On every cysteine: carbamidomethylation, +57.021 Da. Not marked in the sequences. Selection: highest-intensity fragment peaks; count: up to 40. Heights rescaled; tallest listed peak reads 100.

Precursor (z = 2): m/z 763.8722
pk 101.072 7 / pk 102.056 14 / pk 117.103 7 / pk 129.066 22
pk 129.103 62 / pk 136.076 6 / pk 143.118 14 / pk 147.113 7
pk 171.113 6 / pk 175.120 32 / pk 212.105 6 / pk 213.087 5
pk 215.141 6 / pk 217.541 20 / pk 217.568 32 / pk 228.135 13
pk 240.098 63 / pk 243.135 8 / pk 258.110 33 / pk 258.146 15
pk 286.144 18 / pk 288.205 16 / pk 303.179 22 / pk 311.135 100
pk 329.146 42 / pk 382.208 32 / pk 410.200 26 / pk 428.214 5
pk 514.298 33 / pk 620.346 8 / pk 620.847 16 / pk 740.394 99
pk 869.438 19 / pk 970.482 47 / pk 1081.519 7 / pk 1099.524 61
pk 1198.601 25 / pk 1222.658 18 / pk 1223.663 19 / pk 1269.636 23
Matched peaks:
175.12  y1
288.21  y2
514.30  y4
740.39  y6
869.44  y7
970.48  y8
1099.52  y9
1198.60  y10
1269.64  y11
258.11  b2
329.15  b3
428.21  b4
1081.52  y9-H2O
240.10  b2-H2O
311.14  b3-H2O
410.20  b4-H2O
102.06  a1
143.12  internal AV-CO
171.11  internal AV
215.14  internal EL-CO
243.14  internal EL
101.07  Q immonium
Candidates:
1) EQAVETEPEPELR - high, 99%
Modifications: none
Chemical formula: C64H103N17O26
Calculated monoisotopic mass: 1525.7260 Da
Precursor error: +2.5 ppm
Matched intensity: 68%
Bonds covered: 9 of 12
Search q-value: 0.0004
Observed mass: 1525.730 Da
Termini: one end was not made by the enzyme

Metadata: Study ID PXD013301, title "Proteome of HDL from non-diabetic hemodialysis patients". Sample from Homo sapiens. Sample details: material: HDL from plasma; clinical group: hemodialysis, non-diabetic. The proteins had been digested by trypsin. For these measurements the instrument was Q Exactive.